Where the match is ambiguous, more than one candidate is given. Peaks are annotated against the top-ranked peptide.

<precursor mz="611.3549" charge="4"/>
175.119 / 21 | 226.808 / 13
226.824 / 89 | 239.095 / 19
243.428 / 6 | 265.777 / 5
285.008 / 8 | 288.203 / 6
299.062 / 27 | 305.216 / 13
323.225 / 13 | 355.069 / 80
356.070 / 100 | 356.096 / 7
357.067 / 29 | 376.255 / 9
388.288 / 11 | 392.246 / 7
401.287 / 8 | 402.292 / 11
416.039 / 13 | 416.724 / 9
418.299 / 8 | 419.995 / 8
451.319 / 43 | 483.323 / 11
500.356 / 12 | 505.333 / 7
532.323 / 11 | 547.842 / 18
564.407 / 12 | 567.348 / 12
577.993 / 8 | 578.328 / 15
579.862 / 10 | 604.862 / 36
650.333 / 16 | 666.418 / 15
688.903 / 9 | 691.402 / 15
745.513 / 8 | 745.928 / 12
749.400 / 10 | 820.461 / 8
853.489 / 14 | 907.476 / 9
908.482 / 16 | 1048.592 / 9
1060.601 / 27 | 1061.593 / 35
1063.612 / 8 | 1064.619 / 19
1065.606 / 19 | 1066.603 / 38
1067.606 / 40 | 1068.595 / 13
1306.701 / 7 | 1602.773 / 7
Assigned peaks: 1067.61: y9 13C | 1066.60: y9 | 604.86: b5 2+ | 175.12: y1 | 547.84: b4 2+ | 853.49: y7 | 305.22: whole tag | 500.36: y4 | 745.93: b8 2+ | 483.32: b3 2+ | 688.90: b7 2+ | 1048.59: y9-H2O | 418.30: b1 | 505.33: a2 | 288.20: y2
Interpretation: (tmtpro)-IDK(tmtpro)ENPANVDTHLVLR
Confidence: 99%
Precursor mass error: +0.7 ppm; Explained intensity: 24%; Organism: Bdellovibrio bacteriovorus; Observed mass: 2441.390 Da; Order not fixed by the main ion series: D2-K3, P6-A7, D10-H12, L13-V14

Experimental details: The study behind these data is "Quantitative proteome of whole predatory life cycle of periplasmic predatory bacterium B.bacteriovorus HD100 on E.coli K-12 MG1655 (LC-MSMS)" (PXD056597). In terms of species, the sample is from Bdellovibrio bacteriovorus HD100. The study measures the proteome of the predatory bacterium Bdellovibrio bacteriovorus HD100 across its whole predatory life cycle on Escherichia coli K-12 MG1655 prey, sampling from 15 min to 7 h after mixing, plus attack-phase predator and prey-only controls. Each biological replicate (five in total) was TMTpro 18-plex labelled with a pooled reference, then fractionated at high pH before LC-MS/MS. Sample conditions: strain: HD100 and K-12 MG1655; material: cell pellet; genotype: wild type; medium: Ca/HEPES buffer. Proteolytic enzyme: trypsin. For these measurements the instrument was Orbitrap Fusion Lumos.